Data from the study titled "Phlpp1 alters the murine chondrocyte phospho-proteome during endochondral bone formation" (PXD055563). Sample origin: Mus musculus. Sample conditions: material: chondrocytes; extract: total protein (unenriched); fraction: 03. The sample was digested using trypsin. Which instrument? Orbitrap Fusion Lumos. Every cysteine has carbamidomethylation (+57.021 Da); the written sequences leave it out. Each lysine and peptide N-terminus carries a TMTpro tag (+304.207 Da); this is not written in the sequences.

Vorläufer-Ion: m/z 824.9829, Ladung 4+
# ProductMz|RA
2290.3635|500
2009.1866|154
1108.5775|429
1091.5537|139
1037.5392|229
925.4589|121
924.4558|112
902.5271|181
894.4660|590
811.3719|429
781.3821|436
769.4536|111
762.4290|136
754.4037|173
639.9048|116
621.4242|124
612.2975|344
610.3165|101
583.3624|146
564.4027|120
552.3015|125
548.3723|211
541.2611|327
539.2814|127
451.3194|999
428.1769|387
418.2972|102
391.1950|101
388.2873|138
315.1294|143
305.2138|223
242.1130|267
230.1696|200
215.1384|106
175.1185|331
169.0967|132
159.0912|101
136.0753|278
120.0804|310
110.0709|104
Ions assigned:
451.3194 → y1 +K
564.4027 → y2 +L
621.4242 → y3 +G
2009.1866 → y17
2290.3635 → y20 +PAI
539.2814 → b2 +SM(ox)
610.3165 → b3 +A
781.3821 → b5 +GN
894.4660 → b6 +I
305.2138 → tag ion
Proposed peptide: SM(ox)AGNIIPAIATTNAVIAGLIVLEGLK plus a sodium ion in place of a proton (+21.982 Da), site not determined
Certainty: uncertain